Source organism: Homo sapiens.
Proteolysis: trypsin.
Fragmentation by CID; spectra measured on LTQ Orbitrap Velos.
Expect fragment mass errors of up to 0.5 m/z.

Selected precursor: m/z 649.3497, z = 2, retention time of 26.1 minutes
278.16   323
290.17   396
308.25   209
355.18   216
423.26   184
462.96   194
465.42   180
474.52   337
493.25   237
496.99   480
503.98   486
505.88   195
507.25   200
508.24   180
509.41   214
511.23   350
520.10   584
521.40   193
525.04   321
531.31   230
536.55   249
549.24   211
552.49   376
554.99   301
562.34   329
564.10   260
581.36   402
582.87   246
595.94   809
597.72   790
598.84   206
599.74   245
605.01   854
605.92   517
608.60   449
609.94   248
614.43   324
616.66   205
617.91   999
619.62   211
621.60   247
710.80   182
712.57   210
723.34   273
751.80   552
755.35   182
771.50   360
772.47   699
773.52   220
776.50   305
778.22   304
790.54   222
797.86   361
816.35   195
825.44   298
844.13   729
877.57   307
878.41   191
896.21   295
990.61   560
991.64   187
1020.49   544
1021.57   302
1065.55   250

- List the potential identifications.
  #1 HGLLVKQEDMK | confident, 99%

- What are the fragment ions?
  - 278.16: y2
- 290.17: b3-H2O
- 308.25: b3
- 552.49: y9^2+
- 776.50: b7
- 778.22: y6
- 877.57: y7
- 878.41: y7 M+1
- 990.61: y8
- 991.64: y8 M+1
- 1020.49: b9
- 1021.57: b9 M+1

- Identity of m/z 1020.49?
  m/z 1020.49 is identified as b9, representing the first 9 residues (HGLLVKQED), charge 1+.